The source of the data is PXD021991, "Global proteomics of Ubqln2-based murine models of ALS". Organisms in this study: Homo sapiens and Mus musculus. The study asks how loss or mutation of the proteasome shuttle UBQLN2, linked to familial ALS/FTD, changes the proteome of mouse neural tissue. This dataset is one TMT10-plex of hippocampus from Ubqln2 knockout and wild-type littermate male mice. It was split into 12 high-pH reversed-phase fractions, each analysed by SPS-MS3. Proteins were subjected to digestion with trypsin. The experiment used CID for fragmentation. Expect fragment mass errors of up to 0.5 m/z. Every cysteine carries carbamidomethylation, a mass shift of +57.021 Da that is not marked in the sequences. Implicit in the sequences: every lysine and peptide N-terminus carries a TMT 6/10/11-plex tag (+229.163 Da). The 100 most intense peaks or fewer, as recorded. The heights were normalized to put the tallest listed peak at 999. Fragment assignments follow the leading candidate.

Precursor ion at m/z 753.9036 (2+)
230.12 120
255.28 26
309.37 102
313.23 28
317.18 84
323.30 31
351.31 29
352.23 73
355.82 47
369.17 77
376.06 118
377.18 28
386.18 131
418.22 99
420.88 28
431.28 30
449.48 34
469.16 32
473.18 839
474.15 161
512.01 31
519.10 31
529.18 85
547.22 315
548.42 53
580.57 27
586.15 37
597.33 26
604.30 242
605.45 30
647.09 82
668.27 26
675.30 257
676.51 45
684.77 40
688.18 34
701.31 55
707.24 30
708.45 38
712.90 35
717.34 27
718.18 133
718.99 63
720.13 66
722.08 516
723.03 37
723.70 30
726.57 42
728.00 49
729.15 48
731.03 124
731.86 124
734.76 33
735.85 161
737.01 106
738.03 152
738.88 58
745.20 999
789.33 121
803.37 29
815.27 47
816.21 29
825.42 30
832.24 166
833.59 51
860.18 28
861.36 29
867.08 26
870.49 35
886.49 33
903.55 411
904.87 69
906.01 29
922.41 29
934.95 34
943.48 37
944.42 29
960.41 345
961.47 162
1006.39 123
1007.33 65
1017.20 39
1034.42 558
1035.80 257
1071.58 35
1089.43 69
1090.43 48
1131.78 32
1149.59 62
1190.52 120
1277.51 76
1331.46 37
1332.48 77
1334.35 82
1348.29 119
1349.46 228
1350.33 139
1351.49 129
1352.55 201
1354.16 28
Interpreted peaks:
mz,ion
473.18,y2+
903.55,y6+
960.41,y7+
1089.43,y8+
1190.52,y9+
317.18,b1+
418.22,b2+
547.22,b3+
675.30,b5+
789.33,b6+
1034.42,b8+
701.31,y4-NH3+
943.48,y7-NH3+
529.18,b3-H2O+
1006.39,a8+
604.30,b4+ or y3+
745.20,prec-H2O++
474.15,y2+ iso1
548.42,b3+ iso1
961.47,y7+ iso1
1090.43,y8+ iso1
Candidate: STEGANNMPK 0.99
Modified residues: only the fixed ones | Chemical formula: C57[13C]8H109N15[15N]2O21S | Calculated monoisotopic mass: 1505.7914 Da | Matched intensity: 48% | Precursor neutral mass: 1505.793 Da | Termini: one end was not made by the enzyme | Order not shown by the fragments: N7-M8, P9-K10